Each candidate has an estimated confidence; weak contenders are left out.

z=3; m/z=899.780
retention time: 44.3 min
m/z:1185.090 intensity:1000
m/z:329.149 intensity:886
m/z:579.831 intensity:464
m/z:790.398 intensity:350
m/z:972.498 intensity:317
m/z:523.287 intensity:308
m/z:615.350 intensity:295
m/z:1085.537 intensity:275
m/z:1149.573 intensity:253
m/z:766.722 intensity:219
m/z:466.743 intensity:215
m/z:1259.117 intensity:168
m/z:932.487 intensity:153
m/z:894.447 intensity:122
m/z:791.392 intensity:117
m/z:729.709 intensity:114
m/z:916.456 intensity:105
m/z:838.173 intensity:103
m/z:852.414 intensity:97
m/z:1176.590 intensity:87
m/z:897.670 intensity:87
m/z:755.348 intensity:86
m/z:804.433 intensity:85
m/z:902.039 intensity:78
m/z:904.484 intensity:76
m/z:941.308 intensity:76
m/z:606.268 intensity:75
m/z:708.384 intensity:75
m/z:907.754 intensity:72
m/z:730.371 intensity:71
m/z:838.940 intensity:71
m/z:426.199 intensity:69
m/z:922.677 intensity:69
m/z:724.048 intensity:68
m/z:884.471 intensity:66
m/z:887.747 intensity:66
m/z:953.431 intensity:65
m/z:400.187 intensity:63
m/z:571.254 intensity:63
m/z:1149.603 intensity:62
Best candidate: ETIKGFQQILAGEYDHLPEQAFY
Posterior probability: 0.90
Other contenders: none close
Modifications: none; Backbone bonds with an ion: 10 of 22; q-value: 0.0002; Source protein: ATP synthase F(1) complex catalytic subunit beta, mitochondrial (Atp5f1b, P56480); Protein positions: 486-508; Protein's organism: Mus musculus; Neutral mass: 2696.318 Da
Fragment matches: y2 = 329.149; y3 = 400.187; internal PEQA = 426.199; b8²⁺ = 466.743; b9²⁺ = 523.287; b10²⁺ = 579.831; b11²⁺ = 615.350; b13²⁺ = 708.384; b7 = 804.433; a8 = 904.484; b8 = 932.487; b17²⁺ = 972.498; b19²⁺ = 1085.537; b20²⁺ = 1149.573; b21-NH3²⁺ = 1176.590; b21²⁺ = 1185.090

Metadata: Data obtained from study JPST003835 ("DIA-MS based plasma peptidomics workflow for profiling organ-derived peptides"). Source organism: Mus musculus. Recorded for this sample: material: kidney; extract: endogenous peptide extract. These peptides were analyzed without prior protease digestion. For these measurements the instrument was timsTOF HT.